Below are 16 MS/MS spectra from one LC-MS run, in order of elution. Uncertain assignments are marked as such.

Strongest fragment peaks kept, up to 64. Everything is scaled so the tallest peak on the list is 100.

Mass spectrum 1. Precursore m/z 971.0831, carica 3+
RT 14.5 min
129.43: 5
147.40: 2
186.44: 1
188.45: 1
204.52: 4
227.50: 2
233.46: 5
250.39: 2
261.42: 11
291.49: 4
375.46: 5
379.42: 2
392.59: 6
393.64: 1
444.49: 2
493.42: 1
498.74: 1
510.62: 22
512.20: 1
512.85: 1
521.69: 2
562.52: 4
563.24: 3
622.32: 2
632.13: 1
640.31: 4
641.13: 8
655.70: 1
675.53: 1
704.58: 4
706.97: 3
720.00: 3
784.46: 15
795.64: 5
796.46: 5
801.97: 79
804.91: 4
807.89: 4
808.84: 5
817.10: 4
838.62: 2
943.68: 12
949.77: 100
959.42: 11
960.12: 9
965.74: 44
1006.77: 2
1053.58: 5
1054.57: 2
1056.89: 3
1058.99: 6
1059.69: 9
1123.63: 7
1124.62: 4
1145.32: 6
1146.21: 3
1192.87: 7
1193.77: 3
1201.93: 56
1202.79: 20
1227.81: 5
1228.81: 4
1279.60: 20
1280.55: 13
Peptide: MENC(diox)LGDSRHEAEKPETSENTETSGK (prob. 0.40)
Identified fragments:
129.43	y(1)-H2O
204.52	y(2)
233.46	a(2)
261.42	b(2)
291.49	y(3)
392.59	y(4)
393.64	y(4) 13C
510.62	b(4)
704.58	y(13) 2+
817.10	b(14) 2+
1006.77	y(18)-H2O 2+
1053.58	y(10)
1054.57	y(10) 13C
1145.32	y(21) 2+
1192.87	y(22)-H2O 2+
1201.93	y(22) 2+
1279.60	y(12)
1280.55	y(12) 13C

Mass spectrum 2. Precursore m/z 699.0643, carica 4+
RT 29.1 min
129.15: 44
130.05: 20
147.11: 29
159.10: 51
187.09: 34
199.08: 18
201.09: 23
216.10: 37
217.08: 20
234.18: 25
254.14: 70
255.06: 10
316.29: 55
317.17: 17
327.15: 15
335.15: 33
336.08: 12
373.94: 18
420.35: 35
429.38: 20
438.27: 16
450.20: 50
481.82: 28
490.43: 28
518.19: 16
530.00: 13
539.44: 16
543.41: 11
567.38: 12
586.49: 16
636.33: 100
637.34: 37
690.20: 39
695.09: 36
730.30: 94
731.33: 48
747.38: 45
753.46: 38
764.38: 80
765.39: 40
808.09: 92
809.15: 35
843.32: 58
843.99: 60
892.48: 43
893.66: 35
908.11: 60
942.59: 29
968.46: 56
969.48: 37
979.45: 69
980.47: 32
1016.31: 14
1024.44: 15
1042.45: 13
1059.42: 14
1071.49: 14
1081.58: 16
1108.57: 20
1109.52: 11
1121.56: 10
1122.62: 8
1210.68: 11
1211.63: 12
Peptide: RPPS(ph)PDPNTKVSEEAESQQWDTSK (prob. 0.98)
Precursor mass error: -0.3 ppm
Share of listed intensity explained: 57%
From protein: Spectrin beta chain, non-erythrocytic 1 (Sptbn1, Q62261)
Identified fragments:
129.15	a(1) or y(1)-H2O
147.11	y(1)
159.10	Imm-W
234.18	y(2)
254.14	b(2)
335.15	y(3)
450.20	y(4)
490.43	y(8) 2+
518.19	b(4)
586.49	b(11)-H3PO4 2+
636.33	y(5)
637.34	y(5) 13C
730.30	b(6)
731.33	b(6) 13C
764.38	y(6)
765.39	y(6) 13C
808.09	b(14) 2+
843.32	b(15) 2+ or b(8)-H3PO4
892.48	y(7)
908.11	b(16) 2+
942.59	b(17)-H2O 2+
979.45	y(8)
980.47	y(8) 13C
1024.44	b(9)-H2O
1042.45	b(9)
1108.57	y(9)
1109.52	y(9) 13C

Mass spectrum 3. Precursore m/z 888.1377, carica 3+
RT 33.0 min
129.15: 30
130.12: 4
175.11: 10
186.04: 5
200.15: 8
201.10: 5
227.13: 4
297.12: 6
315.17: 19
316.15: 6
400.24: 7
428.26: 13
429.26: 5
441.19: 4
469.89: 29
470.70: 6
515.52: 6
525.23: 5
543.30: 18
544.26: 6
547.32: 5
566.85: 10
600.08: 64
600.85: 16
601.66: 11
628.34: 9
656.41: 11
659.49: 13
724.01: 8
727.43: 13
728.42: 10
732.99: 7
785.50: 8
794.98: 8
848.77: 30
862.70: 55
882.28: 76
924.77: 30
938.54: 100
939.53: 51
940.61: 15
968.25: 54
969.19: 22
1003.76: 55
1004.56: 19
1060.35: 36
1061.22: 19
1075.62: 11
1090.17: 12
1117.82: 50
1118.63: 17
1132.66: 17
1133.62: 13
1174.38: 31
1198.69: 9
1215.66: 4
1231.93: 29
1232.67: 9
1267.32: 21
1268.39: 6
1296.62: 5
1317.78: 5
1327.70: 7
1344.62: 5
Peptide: KADIDLASGSSAVEGKGHPPTQILNR selected as M+1 (prob. 0.99)
Share of listed intensity explained: 64%
From protein: OTU domain-containing protein 4 (Otud4, B2RRE7)
Identified fragments:
175.11	y(1)
200.15	b(2)
297.12	b(3)-H2O
315.17	b(3)
400.24	a(4)
428.26	b(4)
429.26	b(4) 13C
469.89	y(8) 2+
515.52	y(4)
525.23	b(5)-H2O
543.30	b(5)
544.26	b(5) 13C
566.85	y(10) 2+
628.34	a(6)
656.41	b(6)
659.49	y(12) 2+
724.01	y(13) 2+
727.43	b(7)
862.70	b(18) 2+
924.77	y(18) 2+
938.54	y(8)
939.53	y(8) 13C
968.25	y(19) 2+
1003.76	y(20) 2+
1060.35	y(21) 2+
1075.62	y(9)
1117.82	y(22) 2+
1132.66	y(10)
1133.62	y(10) 13C
1174.38	y(23) 2+
1215.66	b(13)
1231.93	y(24) 2+
1267.32	y(25) 2+
1317.78	y(12)
1327.70	b(14)-NH3
1344.62	b(14)

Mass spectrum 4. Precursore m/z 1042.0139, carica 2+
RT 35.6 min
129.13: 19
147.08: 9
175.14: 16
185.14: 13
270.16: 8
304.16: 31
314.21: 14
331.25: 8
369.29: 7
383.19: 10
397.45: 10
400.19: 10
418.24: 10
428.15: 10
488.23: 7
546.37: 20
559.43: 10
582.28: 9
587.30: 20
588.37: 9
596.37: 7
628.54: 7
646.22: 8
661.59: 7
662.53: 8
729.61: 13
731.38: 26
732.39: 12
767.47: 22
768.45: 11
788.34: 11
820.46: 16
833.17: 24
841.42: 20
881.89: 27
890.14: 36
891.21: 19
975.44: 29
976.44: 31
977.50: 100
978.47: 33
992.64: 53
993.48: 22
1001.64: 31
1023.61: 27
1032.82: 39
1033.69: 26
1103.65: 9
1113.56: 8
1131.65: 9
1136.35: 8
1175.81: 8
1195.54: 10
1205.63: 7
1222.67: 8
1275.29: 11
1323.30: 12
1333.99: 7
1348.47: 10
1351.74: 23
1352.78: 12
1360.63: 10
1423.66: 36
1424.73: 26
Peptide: RIIAQFSKDYEPTDNPST selected as M+1 (prob. 0.99)
Share of listed intensity explained: 29%
From protein: NHS-like protein 2 (Nhsl2, B1AXH1)
Identified fragments:
129.13	a(1)
270.16	b(2)
304.16	y(3)
383.19	b(3)
400.19	y(4)-H2O
418.24	y(4)
582.28	b(5)
729.61	b(6)
731.38	y(7)
732.39	y(7) 13C
833.17	b(14) 2+
890.14	b(15) 2+
1023.61	y(9)
1032.82	prec-H2O 2+
1205.63	b(10)-NH3
1222.67	b(10)
1351.74	b(11)
1352.78	b(11) 13C

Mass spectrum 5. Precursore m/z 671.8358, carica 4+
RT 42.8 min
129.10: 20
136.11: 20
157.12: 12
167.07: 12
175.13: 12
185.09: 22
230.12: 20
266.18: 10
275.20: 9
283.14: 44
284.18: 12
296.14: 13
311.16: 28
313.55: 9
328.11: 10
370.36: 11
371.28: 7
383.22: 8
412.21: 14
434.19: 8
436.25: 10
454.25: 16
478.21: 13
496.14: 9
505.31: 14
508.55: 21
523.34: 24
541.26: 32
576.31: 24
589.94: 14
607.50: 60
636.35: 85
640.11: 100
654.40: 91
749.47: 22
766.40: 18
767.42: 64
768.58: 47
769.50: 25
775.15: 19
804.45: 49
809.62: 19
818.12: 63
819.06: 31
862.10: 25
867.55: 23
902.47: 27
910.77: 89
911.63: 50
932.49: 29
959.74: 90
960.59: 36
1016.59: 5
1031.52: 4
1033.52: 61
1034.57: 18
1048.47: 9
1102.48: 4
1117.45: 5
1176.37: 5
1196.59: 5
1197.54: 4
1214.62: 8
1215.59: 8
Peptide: SAHSASLIPSVSNGSLKFQS(ph)PPHAGK (prob. 0.80); alternatively SAHSASLIPSVSNGS(ph)LKFQSPPHAGK (prob. 0.05)
The site of the modification is ambiguous.
Identified fragments for the leading candidate:
129.10	y(1)-H2O
275.20	y(3)
296.14	b(3)
383.22	b(4)
412.21	y(4)
436.25	b(5)-H2O
454.25	b(5)
523.34	b(6)-H2O
541.26	b(6)
636.35	b(7)-H2O
640.11	y(18) 3+ or y(12)-H3PO4 2+
654.40	b(7)
749.47	b(8)-H2O
767.42	b(8)
804.45	b(23) 3+
818.12	y(15) 2+
862.10	y(17)-H3PO4 2+
867.55	y(16) 2+
910.77	y(17) 2+ or y(18)-H3PO4 2+
959.74	y(18) 2+
1048.47	y(9)
1102.48	y(22)-H3PO4 2+
1176.37	y(10)
1196.59	b(23)-H2O 2+
1214.62	y(24)-H3PO4 2+

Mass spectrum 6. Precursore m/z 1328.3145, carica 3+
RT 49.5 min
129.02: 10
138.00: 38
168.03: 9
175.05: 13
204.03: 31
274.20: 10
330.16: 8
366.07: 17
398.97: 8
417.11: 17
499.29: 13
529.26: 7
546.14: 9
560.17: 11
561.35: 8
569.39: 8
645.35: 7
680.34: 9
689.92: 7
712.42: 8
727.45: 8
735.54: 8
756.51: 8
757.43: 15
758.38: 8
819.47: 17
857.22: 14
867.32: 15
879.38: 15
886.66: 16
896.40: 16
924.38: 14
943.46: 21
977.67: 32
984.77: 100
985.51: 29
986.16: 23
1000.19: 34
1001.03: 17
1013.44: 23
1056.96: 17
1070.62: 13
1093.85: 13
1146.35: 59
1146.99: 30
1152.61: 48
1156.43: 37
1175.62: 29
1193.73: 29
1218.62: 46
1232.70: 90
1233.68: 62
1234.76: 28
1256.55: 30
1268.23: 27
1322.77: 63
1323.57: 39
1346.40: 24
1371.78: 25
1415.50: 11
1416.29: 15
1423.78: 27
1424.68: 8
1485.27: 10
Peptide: LTDESPIQENLTEKGNTLPERTSGEPSVNAEIDQNR selected as M+1 (prob. 0.90)
Share of listed intensity explained: 25%
From protein: Telomere-associated protein RIF1 (Rif1, Q6PR54)
Identified fragments:
175.05	y(1)
330.16	b(3)
417.11	y(3)
529.26	b(5)-NH3
546.14	b(5)
645.35	y(5)
756.51	b(7)
757.43	y(6)-NH3
867.32	b(8)-NH3
985.51	a(9)
1000.19	y(18) 2+
1013.44	b(9)
1056.96	y(19) 2+
1146.35	y(31) 3+
1218.62	y(33) 3+
1256.55	y(23) 2+
1371.78	y(12) or y(25) 2+
1485.27	y(27) 2+

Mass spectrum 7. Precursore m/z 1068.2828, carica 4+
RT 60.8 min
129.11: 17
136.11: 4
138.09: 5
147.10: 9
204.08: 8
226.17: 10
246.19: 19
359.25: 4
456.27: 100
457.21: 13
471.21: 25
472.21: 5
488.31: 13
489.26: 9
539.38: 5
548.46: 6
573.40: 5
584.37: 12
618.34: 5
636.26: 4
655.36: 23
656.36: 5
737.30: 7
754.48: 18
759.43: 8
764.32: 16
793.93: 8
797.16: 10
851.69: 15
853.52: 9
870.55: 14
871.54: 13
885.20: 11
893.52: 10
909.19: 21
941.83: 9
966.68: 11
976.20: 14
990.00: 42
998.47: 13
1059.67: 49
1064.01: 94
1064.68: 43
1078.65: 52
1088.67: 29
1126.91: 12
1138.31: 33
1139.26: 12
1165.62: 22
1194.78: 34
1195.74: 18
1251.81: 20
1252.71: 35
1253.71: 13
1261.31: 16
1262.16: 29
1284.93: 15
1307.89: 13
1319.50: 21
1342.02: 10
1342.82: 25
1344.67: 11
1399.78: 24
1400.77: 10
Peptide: RLSNPPVENSSYKNDDDEDVIILEENSTPKPAVDLEVK selected as M+1 (prob. 0.75)
Identified fragments:
129.11	a(1) or y(1)-H2O
136.11	Imm-Y
147.10	y(1)
246.19	y(2)
471.21	b(4)
472.21	b(4) 13C
488.31	y(4)
548.46	y(10) 2+
764.32	b(7)
793.93	b(14) 2+
851.69	b(15) 2+
853.52	y(8)-NH3
870.55	y(8)
885.20	y(16) 2+
893.52	b(8)
909.19	b(16) 2+ or b(24)-H2O 3+
966.68	b(17) 2+
998.47	y(9)
1059.67	y(28) 3+
1078.65	y(10)-NH3
1088.67	b(19) 2+
1138.31	b(20) 2+
1194.78	b(21) 2+
1284.93	y(23) 2+
1307.89	b(23) 2+
1342.02	y(24) 2+ or b(36) 3+
1344.67	b(12)

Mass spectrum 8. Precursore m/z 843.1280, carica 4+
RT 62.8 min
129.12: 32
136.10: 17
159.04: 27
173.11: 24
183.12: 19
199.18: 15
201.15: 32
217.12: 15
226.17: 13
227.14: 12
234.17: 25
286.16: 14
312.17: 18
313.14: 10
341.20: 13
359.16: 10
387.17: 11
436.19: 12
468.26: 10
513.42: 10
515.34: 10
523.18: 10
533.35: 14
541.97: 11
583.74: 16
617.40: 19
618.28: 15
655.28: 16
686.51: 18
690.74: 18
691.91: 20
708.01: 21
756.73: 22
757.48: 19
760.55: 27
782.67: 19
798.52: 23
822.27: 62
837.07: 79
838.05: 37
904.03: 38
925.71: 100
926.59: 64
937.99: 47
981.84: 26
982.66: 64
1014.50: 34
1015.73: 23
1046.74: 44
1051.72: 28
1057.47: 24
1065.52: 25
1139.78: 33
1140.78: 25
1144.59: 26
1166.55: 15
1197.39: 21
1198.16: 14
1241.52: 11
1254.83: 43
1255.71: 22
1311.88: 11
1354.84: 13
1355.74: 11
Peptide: LSENNCSLDDWEIGAGHLSSSAFNSEKN(deam)ESK (prob. 0.65); alternatively LSENNCSLDDWEIGAGHLSSSAFN(deam)SEKNESK (prob. 0.05); alternatively LSENNCSLDDWEIGAGHLSSSAFNSEKNESK selected as M+1 (prob. 0.05)
Identified fragments for the leading candidate:
129.12	y(1)-H2O
159.04	Imm-W
173.11	a(2)
183.12	b(2)-H2O
201.15	b(2)
217.12	y(2)-NH3
234.17	y(2)
312.17	b(3)-H2O
760.55	y(21) 3+ or b(13) 2+
822.27	y(7)
837.07	y(23) 3+
904.03	y(25) 3+
925.71	y(18) 2+
982.66	y(19) 2+
1014.50	y(28) 3+
1057.47	y(29) 3+
1139.78	y(21) 2+
1197.39	y(22) 2+
1241.52	y(11)
1254.83	y(23) 2+
1311.88	y(24) 2+

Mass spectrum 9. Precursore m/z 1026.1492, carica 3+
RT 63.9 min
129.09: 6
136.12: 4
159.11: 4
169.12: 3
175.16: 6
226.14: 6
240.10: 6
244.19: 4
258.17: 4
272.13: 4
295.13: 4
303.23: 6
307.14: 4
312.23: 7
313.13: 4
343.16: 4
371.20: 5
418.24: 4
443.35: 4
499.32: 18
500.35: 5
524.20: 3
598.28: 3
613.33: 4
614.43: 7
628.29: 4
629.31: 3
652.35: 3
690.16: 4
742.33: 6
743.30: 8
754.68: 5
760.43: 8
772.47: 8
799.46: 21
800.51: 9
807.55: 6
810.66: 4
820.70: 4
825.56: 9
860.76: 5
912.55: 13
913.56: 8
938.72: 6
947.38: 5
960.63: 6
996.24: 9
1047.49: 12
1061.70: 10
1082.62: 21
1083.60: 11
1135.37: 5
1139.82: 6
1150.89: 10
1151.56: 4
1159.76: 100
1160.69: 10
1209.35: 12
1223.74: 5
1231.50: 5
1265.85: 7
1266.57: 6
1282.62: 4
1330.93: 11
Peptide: TSNSTESCHLYEESPQSIGLLGQDPNLR selected as M+1 (prob. 0.98)
Share of listed intensity explained: 30%
From protein: Protein TASOR (Tasor, Q69ZR9)
Identified fragments:
136.12	Imm-Y
175.16	y(1)
303.23	b(3)
499.32	y(4)
500.35	y(4) 13C
614.43	y(5)
742.33	y(6)
754.68	y(14) 2+
799.46	y(7)
800.51	y(7) 13C
912.55	y(8)
913.56	y(8) 13C
947.38	b(9)
1082.62	y(10)
1083.60	y(10) 13C
1231.50	b(23) 2+
1282.62	y(12)

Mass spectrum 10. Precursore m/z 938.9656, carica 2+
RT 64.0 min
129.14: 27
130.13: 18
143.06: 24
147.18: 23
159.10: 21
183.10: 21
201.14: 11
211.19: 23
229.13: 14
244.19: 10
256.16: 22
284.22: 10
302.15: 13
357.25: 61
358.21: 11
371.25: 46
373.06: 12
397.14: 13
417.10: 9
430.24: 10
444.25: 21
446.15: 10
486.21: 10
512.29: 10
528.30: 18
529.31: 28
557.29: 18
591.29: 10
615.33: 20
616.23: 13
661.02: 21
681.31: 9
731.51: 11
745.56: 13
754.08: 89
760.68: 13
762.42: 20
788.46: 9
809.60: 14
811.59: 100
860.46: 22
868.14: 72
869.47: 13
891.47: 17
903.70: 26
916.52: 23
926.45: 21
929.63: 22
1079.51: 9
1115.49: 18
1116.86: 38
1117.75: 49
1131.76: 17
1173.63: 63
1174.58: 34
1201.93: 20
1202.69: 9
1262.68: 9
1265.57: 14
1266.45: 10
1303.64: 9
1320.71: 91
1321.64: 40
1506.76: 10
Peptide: AAIDWFD(-h2o)GKEFSGNPIK (prob. 0.80); alternatively AAIDWFDGKE(-h2o)FSGNPIK (prob. 0.05)
The site of the modification is ambiguous.
Identified fragments for the leading candidate:
129.14	y(1)-H2O
143.06	b(2)
147.18	y(1)
159.10	Imm-W
256.16	b(3)
357.25	y(3)
358.21	y(3) 13C
371.25	b(4)
528.30	y(5)
529.31	a(5)
557.29	b(5)
615.33	y(6)
661.02	y(12) 2+
754.08	y(13) 2+
762.42	y(7)
809.60	b(15) 2+
811.59	y(14) 2+
868.14	y(15) 2+
891.47	y(8)
903.70	y(16) 2+
1115.49	b(10)
1173.63	y(11)
1174.58	y(11) 13C
1262.68	b(11)
1303.64	y(12)-NH3
1320.71	y(12)
1321.64	y(12) 13C
1506.76	y(13)

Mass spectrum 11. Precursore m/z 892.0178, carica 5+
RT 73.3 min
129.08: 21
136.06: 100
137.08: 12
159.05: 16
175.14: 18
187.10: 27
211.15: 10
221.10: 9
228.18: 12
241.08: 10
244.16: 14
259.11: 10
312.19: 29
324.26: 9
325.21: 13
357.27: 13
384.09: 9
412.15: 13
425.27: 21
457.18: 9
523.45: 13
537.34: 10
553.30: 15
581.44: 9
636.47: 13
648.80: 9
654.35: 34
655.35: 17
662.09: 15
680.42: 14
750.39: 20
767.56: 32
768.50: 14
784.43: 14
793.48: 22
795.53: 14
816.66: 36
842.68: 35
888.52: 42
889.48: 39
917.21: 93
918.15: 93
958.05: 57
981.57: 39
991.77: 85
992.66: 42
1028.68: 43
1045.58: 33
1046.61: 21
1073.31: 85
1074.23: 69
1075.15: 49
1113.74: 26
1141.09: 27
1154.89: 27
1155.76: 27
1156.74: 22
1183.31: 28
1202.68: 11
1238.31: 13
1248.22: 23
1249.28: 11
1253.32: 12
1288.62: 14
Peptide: VKEPLLLPEDDTRDNVFYYGEEGGGEEDQDYDITQLHR selected as M+1 (prob. 0.95)
Share of listed intensity explained: 52%
From protein: Cadherin-3 (Cdh3, P10287)
Identified fragments:
136.06	Imm-Y
175.14	y(1)
211.15	b(2)-NH3
228.18	b(2)
312.19	y(2)
357.27	b(3)
425.27	y(3)
523.45	y(8) 2+
553.30	y(4)
636.47	y(5)-H2O
654.35	y(5)
655.35	y(5) 13C
680.42	b(6)
750.39	y(6)-NH3
767.56	y(6)
768.50	y(6) 13C
793.48	b(7)
917.21	y(16) 2+
918.15	b(16) 2+
981.57	y(17) 2+
991.77	b(17) 2+
1045.58	y(8)
1046.61	y(8) 13C
1073.31	b(18) 2+
1154.89	b(19) 2+
1183.31	b(20) 2+
1288.62	y(10)

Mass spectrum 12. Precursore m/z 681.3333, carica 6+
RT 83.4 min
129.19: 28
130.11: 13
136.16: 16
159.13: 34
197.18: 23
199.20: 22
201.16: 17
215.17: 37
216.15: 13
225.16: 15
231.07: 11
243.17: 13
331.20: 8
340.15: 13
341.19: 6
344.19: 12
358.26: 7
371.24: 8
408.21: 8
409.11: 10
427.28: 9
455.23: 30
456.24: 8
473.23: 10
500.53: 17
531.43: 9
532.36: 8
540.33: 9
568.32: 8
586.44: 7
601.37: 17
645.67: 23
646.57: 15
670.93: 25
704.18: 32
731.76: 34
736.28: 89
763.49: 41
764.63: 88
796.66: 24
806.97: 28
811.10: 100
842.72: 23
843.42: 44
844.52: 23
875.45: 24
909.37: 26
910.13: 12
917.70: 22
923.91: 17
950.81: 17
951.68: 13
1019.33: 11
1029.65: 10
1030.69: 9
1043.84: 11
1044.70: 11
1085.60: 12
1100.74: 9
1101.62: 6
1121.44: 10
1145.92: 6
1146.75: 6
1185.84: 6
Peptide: ELDDLEQWIQEREVVAASHELGQDYEHVTMLRDK selected as M+1 (prob. 0.90)
Share of listed intensity explained: 36%
From protein: Spectrin beta chain (Sptbn2, Q68FG2)
Identified fragments:
129.19	y(1)-H2O
136.16	Imm-Y
159.13	Imm-W
215.17	a(2)
225.16	b(2)-H2O
243.17	b(2)
340.15	b(3)-H2O
358.26	b(3)
455.23	b(4)-H2O
456.24	b(4)-H2O 13C
473.23	b(4)
500.53	y(8) 2+
531.43	y(4)
568.32	b(5)-H2O
586.44	b(5)
704.18	y(11) 2+
763.49	y(6)
796.66	y(13) 2+
843.42	b(7)
844.52	b(7) 13C
917.70	y(15) 2+
1029.65	y(17) 2+ or b(8)
1100.74	y(19) 2+

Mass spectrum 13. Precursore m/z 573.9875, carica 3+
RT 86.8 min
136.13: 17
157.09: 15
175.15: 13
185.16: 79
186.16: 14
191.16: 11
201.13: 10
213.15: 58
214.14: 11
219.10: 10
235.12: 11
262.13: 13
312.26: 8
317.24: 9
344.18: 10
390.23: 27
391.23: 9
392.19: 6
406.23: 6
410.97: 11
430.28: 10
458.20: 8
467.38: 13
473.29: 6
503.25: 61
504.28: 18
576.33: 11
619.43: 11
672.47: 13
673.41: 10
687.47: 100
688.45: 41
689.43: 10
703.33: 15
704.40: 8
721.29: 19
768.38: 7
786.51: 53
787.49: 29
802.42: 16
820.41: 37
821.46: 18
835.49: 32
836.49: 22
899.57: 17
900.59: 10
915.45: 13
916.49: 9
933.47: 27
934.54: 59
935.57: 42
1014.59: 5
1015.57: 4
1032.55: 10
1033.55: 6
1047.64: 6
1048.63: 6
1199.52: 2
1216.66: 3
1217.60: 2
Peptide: FSQGATEVLVLALQSR selected as M+1 (prob. 0.99)
Share of listed intensity explained: 58%
From protein: Actin filament-associated protein 1-like 1 (Afap1l1, Q8BZI0)
Identified fragments:
157.09	y(1)-H2O
175.15	y(1)
235.12	b(2)
262.13	y(2)
344.18	y(6) 2+
390.23	y(3)
391.23	y(3) 13C
410.97	b(8) 2+
458.20	b(9)-H2O 2+
467.38	b(9) 2+
473.29	b(5)-H2O
503.25	y(4)
504.28	y(4) 13C
687.47	y(6)
688.45	y(6) 13C
703.33	b(7)-H2O
704.40	b(7)-H2O 13C
721.29	b(7)
768.38	y(7)-H2O
786.51	y(7)
787.49	y(7) 13C
802.42	b(8)-H2O
820.41	b(8)
821.46	b(8) 13C
899.57	y(8)
900.59	y(8) 13C
915.45	b(9)-H2O
916.49	b(9)-H2O 13C
933.47	b(9)
1014.59	b(10)-H2O
1015.57	b(10)-H2O 13C
1032.55	b(10)
1033.55	b(10) 13C
1216.66	b(12)
1217.60	b(12) 13C

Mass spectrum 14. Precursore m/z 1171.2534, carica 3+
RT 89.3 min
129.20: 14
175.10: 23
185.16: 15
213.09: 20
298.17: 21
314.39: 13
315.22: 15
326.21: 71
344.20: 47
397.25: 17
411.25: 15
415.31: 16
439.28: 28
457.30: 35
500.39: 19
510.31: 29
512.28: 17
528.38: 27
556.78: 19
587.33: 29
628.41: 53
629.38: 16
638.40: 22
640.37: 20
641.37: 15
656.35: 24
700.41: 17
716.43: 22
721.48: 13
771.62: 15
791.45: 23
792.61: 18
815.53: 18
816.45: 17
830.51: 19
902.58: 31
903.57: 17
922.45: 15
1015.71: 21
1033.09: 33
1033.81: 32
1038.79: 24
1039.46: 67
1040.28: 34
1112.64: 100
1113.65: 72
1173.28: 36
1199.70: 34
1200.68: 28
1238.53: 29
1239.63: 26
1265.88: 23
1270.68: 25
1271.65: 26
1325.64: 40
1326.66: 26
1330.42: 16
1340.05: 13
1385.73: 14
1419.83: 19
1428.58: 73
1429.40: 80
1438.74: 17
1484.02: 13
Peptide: ETLLAQPVEWKPSGTEQCQDASPLSVEGELLR selected as M+1 (prob. 0.80); alternatively ETLLAQPVEWKPSGTEQ(deam)CQDASPLSVEGELLR (prob. 0.05)
Deamidation and a 13C precursor both add about 1 Da.
From protein: Midasin (Mdn1, A2ANY6)
Identified fragments for the leading candidate:
175.10	y(1)
213.09	b(2)-H2O
326.21	b(3)-H2O
344.20	b(3)
439.28	b(4)-H2O
457.30	b(4)
500.39	a(5)
510.31	b(5)-H2O
512.28	y(4)-H2O
528.38	b(5)
556.78	y(10) 2+
587.33	y(5)
628.41	a(6)
638.40	b(6)-H2O
656.35	b(6)
716.43	y(6)
815.53	y(7)
902.58	y(8)
903.57	y(8) 13C
1015.71	y(9)
1112.64	y(10)
1113.65	y(10) 13C
1199.70	y(11)
1200.68	y(11) 13C
1265.88	y(23) 2+
1270.68	y(12)
1330.42	y(24) 2+
1385.73	y(13)
1428.58	y(26) 2+

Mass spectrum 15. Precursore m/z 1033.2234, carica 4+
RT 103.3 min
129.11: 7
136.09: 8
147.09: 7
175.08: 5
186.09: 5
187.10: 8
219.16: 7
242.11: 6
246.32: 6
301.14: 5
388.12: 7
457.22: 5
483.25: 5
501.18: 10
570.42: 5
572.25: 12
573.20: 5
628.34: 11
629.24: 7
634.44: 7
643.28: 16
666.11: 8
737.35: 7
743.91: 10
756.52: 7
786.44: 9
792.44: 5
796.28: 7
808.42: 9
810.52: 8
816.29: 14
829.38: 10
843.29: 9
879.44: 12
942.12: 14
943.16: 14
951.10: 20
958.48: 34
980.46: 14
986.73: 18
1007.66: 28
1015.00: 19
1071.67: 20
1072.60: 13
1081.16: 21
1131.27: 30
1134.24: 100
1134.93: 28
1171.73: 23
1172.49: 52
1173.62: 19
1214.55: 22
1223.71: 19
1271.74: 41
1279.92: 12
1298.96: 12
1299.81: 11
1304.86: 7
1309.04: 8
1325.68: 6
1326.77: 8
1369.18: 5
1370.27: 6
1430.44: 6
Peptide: DQGSRHDSEQDNSDNNTIFVQGLGENVTIESVADYFK selected as M+1 (prob. 0.60); alternatively DQGSRHDSEQDN(deam)SDNNTIFVQGLGENVTIESVADYFK (prob. 0.10); alternatively DQGSRHDSEQDNSDN(deam)NTIFVQGLGENVTIESVADYFK (prob. 0.10); alternatively DQGSRHDSEQDNSDNN(deam)TIFVQGLGENVTIESVADYFK (prob. 0.05)
Identified fragments for the leading candidate:
129.11	y(1)-H2O
136.09	Imm-Y
147.09	y(1)
301.14	b(3)
388.12	b(4)
457.22	y(3)
572.25	y(4)
573.20	y(4) 13C
628.34	b(11) 2+
643.28	y(5)
786.44	b(14) 2+ or y(14) 2+
796.28	b(7)
829.38	y(7)
843.29	b(15) 2+ or y(15) 2+
951.10	b(17) 2+
958.48	y(8)
986.73	b(27) 3+
1007.66	b(18) 2+
1071.67	y(9)
1072.60	y(9) 13C
1081.16	b(19) 2+
1172.49	y(10)
1173.62	y(10) 13C
1271.74	y(11)
1279.92	y(23) 2+ or b(23) 2+

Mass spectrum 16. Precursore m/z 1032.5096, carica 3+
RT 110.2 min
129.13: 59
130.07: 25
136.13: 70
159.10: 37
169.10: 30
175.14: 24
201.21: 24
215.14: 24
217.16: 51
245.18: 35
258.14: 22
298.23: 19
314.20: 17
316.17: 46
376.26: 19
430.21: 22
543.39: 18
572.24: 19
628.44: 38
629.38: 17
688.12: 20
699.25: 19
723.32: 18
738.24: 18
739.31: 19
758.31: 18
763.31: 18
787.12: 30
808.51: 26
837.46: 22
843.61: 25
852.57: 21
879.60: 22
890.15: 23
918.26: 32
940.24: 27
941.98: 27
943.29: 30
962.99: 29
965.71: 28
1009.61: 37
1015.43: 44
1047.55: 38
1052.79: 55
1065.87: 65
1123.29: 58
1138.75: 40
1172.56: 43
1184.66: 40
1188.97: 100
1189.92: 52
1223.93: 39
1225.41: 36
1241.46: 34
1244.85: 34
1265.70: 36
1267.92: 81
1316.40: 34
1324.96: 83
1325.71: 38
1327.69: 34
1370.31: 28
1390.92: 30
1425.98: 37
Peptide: IMAMNSAMDTTELLGGFEQVDIIRPWR selected as M+1 (prob. 0.90); alternatively IMAMN(deam)SAMDTTELLGGFEQVDIIRPWR (prob. 0.10)
Deamidation and a 13C precursor both add about 1 Da.
Share of listed intensity explained: 40%
From protein: Midasin (Mdn1, A2ANY6)
Identified fragments for the leading candidate:
159.10	Imm-W
175.14	y(1)
217.16	a(2)
245.18	b(2)
298.23	b(3)-H2O
316.17	b(3)
543.39	b(5)-H2O
758.31	y(12) 2+
787.12	y(13) 2+
843.61	y(14) 2+
1015.43	y(17) 2+
1065.87	y(18) 2+
1123.29	y(19) 2+
1184.66	b(22) 2+
1188.97	y(20) 2+
1223.93	y(21) 2+
1241.46	b(23) 2+
1267.92	y(22) 2+
1324.96	y(23) 2+
1425.98	y(25) 2+

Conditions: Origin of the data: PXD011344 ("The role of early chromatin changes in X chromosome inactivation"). Sample species: Mus musculus. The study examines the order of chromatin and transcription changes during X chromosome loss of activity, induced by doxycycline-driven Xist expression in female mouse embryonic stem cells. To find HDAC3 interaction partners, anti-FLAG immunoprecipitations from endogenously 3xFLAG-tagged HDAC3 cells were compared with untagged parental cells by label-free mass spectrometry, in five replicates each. Recorded for this sample: strain: TX1072 female embryonic stem cell line or derived clone; material: embryonic stem cell nuclear extract; extract: anti-FLAG immunoprecipitation, on-bead digest. The proteins were cleaved with trypsin. The peptide ions were fragmented by HCD; the mass spectrometer was Orbitrap Fusion. Fragment m/z values are accurate only to about 0.5.